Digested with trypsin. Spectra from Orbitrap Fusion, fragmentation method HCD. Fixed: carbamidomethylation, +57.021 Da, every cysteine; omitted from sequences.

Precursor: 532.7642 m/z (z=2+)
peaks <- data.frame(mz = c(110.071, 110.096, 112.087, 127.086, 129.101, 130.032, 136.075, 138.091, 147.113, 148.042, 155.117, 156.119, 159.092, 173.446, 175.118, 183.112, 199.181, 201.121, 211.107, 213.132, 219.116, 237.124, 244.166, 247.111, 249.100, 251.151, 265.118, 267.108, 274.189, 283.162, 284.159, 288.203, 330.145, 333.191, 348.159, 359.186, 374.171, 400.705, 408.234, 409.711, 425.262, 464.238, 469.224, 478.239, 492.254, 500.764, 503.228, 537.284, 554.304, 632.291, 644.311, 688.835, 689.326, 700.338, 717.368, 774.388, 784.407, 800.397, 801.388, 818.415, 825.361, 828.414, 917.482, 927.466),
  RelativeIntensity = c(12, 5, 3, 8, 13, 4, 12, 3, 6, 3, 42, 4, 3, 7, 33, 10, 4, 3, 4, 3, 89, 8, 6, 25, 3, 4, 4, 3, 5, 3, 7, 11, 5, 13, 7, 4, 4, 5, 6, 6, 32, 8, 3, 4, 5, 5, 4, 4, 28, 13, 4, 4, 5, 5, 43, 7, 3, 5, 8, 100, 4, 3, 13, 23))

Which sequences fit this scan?
M(+15.99)VTYEHLR
Probability: 0.99

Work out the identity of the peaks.
175.118,y(1)
288.203,y(2)
425.262,y(3)
554.304,y(4)
717.368,y(5)
359.186,y(5)(2+)
818.415,y(6)
409.711,y(6)(2+)
917.482,y(7)
247.111,b(2)
348.159,b(3)
408.234,y(3)-NH3
700.338,y(5)-NH3
800.397,y(6)-H2O
801.388,y(6)-NH3
400.705,y(6)-H2O(2+)
183.112,b(2)-CH4SO
284.159,b(3)-CH4SO
330.145,b(3)-H2O
219.116,a(2)
500.764,precursor-CH4SO(2+)
201.121,int. VT
237.124,int. TY-CO
249.100,int. EH-H2O
251.151,int. HL
265.118,int. TY
267.108,int. EH
110.071,Imm-H
112.087,Imm-R-NH3
136.075,Imm-Y